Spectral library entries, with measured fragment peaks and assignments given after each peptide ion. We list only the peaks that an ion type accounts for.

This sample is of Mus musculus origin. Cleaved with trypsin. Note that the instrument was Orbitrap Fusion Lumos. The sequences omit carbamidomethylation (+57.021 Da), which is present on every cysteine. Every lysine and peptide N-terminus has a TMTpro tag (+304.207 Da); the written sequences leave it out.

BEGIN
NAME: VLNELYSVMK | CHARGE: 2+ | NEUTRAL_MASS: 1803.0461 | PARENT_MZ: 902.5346
m/z (Th)|I|Ion
136.076|10|imm(Y)
228.136|8|int(LN)
244.095|7|int(NE)
305.216|52|cleaved tag
357.179|20|int(LNE)
376.291|51|a1
404.285|100|b1
451.322|53|y1
517.369|41|b2
582.363|45|y2
603.421|5|a3
631.414|35|b3
681.433|21|y3
760.456|85|b4
768.467|36|y4
873.540|58|b5
931.533|26|y5
1036.605|27|b6
1044.615|13|y6
1095.635|6|a7
1105.631|19|b7-H2O
1106.617|9|b7-NH3
1123.635|28|b7
1204.703|20|b8-H2O
1222.713|9|b8
1400.784|8|y9
END
Confidence: 0.99

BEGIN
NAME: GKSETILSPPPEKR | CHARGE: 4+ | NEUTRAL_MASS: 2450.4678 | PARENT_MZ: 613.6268
m/z (Th)|I|Ion
175.120|60|y1
304.214|31|y2(2+)
505.809|25|b4(2+)
514.318|44|y6(2+)
556.338|61|b5(2+)
607.426|18|y2
669.421|22|b7(2+)
703.928|18|b8-H2O(2+)
712.938|22|b8(2+)
816.490|15|y4-NH3
833.524|14|y4
913.547|18|y5-NH3
930.574|39|y5
1027.626|100|y6
1114.658|52|y7
1227.743|32|y8
END
Confidence: 0.99